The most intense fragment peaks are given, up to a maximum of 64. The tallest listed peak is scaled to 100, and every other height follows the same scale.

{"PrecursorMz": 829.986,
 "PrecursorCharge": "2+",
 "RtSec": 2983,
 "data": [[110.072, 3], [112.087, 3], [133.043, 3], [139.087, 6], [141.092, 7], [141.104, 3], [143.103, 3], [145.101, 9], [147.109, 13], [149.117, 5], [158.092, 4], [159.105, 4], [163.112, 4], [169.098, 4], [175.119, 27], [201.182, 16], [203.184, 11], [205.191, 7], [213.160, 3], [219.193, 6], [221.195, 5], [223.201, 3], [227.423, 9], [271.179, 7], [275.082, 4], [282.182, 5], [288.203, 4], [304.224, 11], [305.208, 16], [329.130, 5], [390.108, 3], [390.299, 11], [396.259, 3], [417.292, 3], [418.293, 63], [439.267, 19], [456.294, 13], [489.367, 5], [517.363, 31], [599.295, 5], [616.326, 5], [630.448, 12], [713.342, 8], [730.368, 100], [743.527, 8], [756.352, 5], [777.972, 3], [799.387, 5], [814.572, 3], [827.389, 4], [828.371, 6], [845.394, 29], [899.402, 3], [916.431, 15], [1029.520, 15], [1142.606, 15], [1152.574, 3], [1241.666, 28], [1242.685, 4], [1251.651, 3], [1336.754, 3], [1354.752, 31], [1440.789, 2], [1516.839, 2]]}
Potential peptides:
- [iTRAQ8plex]-LVILAN[Deamidated]NC[Carbamidomethyl]PALR (90%)
Chemical formula: C66[13C]7H127N20[15N]O20S
Fragment assignments:
- y1 +R, 175.119
- y2 +L, 288.203
- y4 +PA, 456.294
- y5 +C[Carbamidomethyl], 616.326
- y6 +N, 730.368
- y7 +N[Deamidated], 845.394
- y8 +A, 916.431
- y9 +L, 1029.520
- y10 +I, 1142.606
- y11 +V, 1241.666
- b1 +[iTRAQ8plex]-L, 418.293
- b2 +V, 517.363
- b3 +I, 630.448
- b4 +L, 743.527
- b5 +A, 814.572
- y1-NH3, 158.092
- y2-NH3, 271.179
- y4-NH3, 439.267
- y5-NH3, 599.295
- y6-NH3, 713.342
- y7-NH3, 828.371
- y8-NH3, 899.402
- b10-NH3, 1354.752
- a1, 390.299
- a2, 489.367
- internal-PA, 169.098
- internal-VI, 213.160
- internal-NC[Carbamidomethyl], 275.082
- internal-PAL, 282.182
- internal-C[Carbamidomethyl]PA, 329.130
- internal-N[Deamidated]NC[Carbamidomethyl], 390.108
- imm(R-NH3), 112.087
- imm(C(cam)), 133.043

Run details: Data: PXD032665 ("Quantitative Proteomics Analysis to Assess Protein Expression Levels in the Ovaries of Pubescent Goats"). Organism: Capra hircus. Ovarian proteins extracted, trypsin digested, iTRAQ labelled and pooled; Easy-nLC 1200 C18 nano-LC (60 min gradient) coupled to Orbitrap Exploris 480, nano-ESI positive, data-dependent acquisition with HCD. For digestion, trypsin was used.